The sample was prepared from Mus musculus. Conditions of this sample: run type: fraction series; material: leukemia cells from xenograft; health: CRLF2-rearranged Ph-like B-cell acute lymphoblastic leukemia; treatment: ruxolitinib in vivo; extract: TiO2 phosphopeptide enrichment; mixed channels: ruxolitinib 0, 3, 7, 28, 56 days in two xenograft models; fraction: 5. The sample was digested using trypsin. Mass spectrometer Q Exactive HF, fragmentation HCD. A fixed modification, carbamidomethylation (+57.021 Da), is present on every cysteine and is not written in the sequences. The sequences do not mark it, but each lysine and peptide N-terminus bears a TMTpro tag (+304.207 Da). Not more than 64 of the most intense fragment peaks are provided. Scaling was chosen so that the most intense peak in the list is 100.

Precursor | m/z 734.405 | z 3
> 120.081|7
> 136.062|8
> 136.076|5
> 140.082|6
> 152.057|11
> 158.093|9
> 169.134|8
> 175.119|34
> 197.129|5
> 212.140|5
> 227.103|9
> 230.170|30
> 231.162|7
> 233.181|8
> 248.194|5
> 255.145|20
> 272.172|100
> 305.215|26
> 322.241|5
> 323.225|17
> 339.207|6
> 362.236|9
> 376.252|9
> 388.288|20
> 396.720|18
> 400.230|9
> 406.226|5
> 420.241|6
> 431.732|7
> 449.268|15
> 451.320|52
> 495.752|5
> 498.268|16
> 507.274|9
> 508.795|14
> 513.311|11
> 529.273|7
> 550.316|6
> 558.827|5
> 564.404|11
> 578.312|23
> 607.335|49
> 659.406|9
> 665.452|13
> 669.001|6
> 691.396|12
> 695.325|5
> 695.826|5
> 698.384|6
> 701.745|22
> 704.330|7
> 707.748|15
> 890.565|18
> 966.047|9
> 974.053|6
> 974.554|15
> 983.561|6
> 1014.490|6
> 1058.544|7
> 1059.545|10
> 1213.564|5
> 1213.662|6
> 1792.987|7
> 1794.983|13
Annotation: [(451.320, "y1"), (564.404, "y2"), (665.452, "y3"), (890.565, "y5"), (362.236, "b1"), (449.268, "b2"), (659.406, "b4"), (508.795, "b7^2"), (1213.662, "b9-H3PO4"), (607.335, "b9-H3PO4^2"), (701.745, "prec-H3PO4^3"), (305.215, "whole tag")]
ID: GSPLSNRQS[Phospho]PQTLK, 0.98
Chemical formula: C79[13C]14H160N23[15N]4O31P; Calculated monoisotopic mass: 2200.1862 Da; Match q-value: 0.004; Protein's organism: Mus musculus; Measured neutral mass: 2200.193 Da; Order taken from the database: P3-L4, S5-R7, Q8-S9, P10-Q11